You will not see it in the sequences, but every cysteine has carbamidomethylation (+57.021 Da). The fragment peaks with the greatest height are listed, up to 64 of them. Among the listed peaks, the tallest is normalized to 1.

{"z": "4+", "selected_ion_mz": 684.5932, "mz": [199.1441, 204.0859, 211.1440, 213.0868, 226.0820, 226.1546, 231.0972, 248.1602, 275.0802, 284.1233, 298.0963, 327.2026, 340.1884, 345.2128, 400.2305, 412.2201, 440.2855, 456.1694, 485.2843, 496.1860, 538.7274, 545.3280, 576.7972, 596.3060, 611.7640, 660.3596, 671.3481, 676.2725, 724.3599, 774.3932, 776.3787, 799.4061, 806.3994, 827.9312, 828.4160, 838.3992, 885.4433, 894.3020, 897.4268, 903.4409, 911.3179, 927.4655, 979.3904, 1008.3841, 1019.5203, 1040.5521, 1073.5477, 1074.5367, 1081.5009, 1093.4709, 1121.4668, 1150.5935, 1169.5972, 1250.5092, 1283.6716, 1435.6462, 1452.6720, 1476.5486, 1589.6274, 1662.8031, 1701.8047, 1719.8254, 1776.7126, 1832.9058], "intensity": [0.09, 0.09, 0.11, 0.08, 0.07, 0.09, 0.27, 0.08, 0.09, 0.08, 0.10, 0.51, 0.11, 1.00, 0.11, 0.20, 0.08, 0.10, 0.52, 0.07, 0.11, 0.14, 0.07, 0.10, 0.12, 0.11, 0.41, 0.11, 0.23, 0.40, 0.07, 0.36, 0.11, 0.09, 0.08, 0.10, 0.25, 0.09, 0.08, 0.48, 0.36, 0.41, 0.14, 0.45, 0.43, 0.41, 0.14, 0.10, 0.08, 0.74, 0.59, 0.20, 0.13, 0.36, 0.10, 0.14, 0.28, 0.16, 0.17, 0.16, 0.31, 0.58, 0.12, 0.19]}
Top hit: KPGEPSQNQDGGKEPIGIENDSIPTK [0.99]
Molecular formula: C115H187N33O44
Precursor mass error: +1.0 ppm
Intensity explained: 49%
Backbone bonds with an ion: 16 of 25
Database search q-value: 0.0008
Protein match: Polyadenylate-binding protein-interacting protein 1 (NEMVEDRAFT_v1g241323, A7RXB2)
Protein positions: 23-48
Taxon: Nematostella vectensis
Observed mass: 2734.344 Da
Peak annotations:
mz,ion
248.16,y2 +TK
345.21,y3 +P
545.33,y5 +SI
660.36,y6 +D
774.39,y7 +N
903.44,y8 +E
1073.55,y10 +GI
1283.67,y12 +PI
827.93,y16^2+
885.44,y17^2+ +D
226.15,b2 +KP
412.22,b4 +GE
596.31,b6 +PS
724.36,b7 +Q
838.40,b8 +N
1081.50,b10 +QD
1452.67,b14
1662.80,b16 +PI
1719.83,b17 +G
1832.91,b18 +I
327.20,y3-H2O
440.29,y4-H2O
1169.60,y11-NH3
1121.47,b11-NH3
1435.65,b14-NH3
1701.80,b17-H2O
211.14,PI internal
284.12,PGE internal
340.19,EPI internal

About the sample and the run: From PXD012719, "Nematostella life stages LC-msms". Species of origin: Nematostella vectensis. Protease for the digest: trypsin. Data acquired on Q Exactive. Note that fragments of known charge are reported as if singly charged.